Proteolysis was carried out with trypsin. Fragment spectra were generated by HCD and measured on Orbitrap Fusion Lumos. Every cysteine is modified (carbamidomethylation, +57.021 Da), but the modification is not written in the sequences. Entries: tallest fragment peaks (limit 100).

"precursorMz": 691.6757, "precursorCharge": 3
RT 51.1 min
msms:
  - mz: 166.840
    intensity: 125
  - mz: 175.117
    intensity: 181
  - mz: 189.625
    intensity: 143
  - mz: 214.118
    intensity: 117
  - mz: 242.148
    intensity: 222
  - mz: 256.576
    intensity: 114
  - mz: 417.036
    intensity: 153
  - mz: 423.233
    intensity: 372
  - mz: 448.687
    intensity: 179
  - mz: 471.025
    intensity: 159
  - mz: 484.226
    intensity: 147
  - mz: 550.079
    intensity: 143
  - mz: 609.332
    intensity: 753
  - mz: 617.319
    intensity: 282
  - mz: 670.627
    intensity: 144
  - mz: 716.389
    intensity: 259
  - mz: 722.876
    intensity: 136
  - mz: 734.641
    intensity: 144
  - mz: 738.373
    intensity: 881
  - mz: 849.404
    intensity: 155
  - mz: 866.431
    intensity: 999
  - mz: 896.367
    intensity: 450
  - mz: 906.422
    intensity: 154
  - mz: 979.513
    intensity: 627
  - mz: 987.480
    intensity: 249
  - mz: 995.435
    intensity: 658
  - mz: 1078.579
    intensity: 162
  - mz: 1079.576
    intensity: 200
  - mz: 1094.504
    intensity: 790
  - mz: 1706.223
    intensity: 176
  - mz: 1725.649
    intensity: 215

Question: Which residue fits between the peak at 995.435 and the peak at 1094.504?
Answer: Subtraction gives 99.069, which matches the residue mass of valine (V) (99.068).

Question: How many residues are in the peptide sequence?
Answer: Length: 18 residues.

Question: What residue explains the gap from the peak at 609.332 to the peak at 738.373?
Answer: The residue matching the gap of 129.041 is glutamate (E), residue mass 129.043.

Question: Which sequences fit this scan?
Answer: VNEGTEHEVVIQESVFTR
How sure: 0.99

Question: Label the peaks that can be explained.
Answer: y1 175.117; y3 423.233; y5 609.332; y6 738.373; y7 866.431; y8 979.513; y9 1078.579; y17^2+ 987.480; b2 214.118; b8 896.367; b8^2+ 448.687; b9 995.435; b10 1094.504; y7-17 849.404; int(IQ) 242.148; y9 isotope 1079.576

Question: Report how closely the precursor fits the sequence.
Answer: The theoretical value, m/z 691.6798, yields a relative error of -5.9 ppm.